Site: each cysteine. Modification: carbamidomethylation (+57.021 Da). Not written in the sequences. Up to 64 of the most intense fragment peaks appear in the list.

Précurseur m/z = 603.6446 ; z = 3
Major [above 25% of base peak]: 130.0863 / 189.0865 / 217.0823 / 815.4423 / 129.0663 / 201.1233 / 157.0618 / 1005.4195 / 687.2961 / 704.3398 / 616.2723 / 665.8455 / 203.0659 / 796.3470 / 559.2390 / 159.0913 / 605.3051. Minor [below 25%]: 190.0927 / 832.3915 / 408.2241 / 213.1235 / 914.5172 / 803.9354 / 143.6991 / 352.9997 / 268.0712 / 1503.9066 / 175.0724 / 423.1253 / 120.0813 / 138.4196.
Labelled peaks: y1-NH3 (130.0863), y7 (815.4423), b2 (203.0659), b7 (796.3470), immonium W (159.0913), y5 (605.3051), y7(2+) (408.2241), y8 (914.5172), y14(2+) (803.9354), a2 (175.0724)
Peptide candidates: {"SDLDIDHVVPLSNAWK": 0.90}
Elemental formula: C81H125N21O26
Monoisotopic mass: 1807.9105 Da
Intensity explained: 33%
Bond coverage: 5 of 15
Protein match: DNA, SC012 (AO090012000695, Q2UC87)
Position in protein: 421-436
Protein's organism: Aspergillus oryzae
Observed mass: 1807.912 Da

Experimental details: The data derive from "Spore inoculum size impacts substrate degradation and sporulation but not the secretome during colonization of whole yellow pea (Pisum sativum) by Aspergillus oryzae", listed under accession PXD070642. Organisms in this study: Lathyrus oleraceus and Aspergillus oryzae RIB40. The sample: material: aqueous extract of colonized pea; time: 7 days; medium: whole yellow pea (solid-state fermentation). Protease used: trypsin. Recorded on Orbitrap Exploris 480.